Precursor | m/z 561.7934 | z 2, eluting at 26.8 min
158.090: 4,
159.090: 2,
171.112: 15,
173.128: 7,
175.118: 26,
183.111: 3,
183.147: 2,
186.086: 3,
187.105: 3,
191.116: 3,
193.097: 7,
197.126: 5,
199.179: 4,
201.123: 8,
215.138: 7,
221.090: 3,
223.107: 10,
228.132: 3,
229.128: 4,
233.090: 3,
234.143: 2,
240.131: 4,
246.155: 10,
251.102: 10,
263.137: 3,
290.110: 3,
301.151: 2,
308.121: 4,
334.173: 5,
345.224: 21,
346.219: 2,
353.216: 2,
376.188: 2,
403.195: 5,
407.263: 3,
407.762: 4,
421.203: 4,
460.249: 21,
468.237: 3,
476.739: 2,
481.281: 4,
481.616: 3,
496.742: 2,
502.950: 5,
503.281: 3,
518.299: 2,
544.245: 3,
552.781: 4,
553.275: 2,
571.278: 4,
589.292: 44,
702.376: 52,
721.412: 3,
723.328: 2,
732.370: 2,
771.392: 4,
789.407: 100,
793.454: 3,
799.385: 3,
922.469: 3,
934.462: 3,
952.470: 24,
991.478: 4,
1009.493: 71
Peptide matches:
  IGYSLEDVAR 50%
  LGYSLEDVAR 50%
These differ only by I and L, which have the same mass.
Peak assignments under the best match:
y1: 175.12
y2: 246.16
y3: 345.22
y4: 460.25
y5: 589.29
y6: 702.38
y7: 789.41
y8: 952.47
y8++: 476.74
y9: 1009.49
b2: 171.11
b3: 334.17
b4: 421.20
y1-NH3: 158.09
y2-NH3: 229.13
y5-H2O: 571.28
y7-H2O: 771.39
y8-H2O: 934.46
y9-H2O: 991.48
y9-NH3++: 496.74
b4-H2O: 403.20
parent-H2O++: 552.78
parent-NH3++: 553.28
int(SL-CO): 173.13
int(SL-H2O): 183.11
int(GY-CO): 193.10
int(SL): 201.12
int(GY): 221.09
int(YS-CO): 223.11
int(YS-H2O): 233.09
int(YS): 251.10
int(GYS-H2O): 290.11
int(GYS): 308.12

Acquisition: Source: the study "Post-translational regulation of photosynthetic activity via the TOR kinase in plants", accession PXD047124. The sample material stems from Nicotiana benthamiana. Sample details: material: leaf; treatment: biotin labelling; time: 2 h; extract: streptavidin enrichment of biotinylated proteins. The peptides come from proteins digested with trypsin. Instrument used: Q Exactive. Fragmentation used: HCD.